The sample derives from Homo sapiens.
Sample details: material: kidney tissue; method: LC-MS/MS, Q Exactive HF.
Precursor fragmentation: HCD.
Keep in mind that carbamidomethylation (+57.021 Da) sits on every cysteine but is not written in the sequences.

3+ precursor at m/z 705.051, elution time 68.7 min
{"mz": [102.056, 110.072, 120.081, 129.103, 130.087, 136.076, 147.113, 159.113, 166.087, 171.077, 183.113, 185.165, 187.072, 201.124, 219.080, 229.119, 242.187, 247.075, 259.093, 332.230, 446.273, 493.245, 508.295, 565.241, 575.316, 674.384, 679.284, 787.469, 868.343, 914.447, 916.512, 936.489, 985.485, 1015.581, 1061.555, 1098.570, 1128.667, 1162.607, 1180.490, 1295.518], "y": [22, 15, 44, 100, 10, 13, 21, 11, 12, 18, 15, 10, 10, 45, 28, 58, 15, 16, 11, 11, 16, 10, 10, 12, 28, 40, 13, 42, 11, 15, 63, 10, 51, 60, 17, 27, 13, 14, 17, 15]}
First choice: LKEEVGEEAIVELVENGKK
Probability correct: 0.99
Next best: none
Modifications: none; Monoisotopic mass: 2112.1314 Da; Matched intensity: 71%
Fragment assignments:
imm(E) 102.06
y1-H2O 129.10
y1-NH3 130.09
y1 147.11
int GE 187.07
int EV-CO 201.12
int EV 229.12
b2 242.19
int EE 259.09
y3 332.23
y4 446.27
b9²⁺ 493.25
y9²⁺ 508.30
y5 575.32
y6 674.38
y7 787.47
b8 914.45
y8 916.51
y17²⁺ 936.49
b9 985.49
y9 1015.58
b10 1098.57
y10 1128.67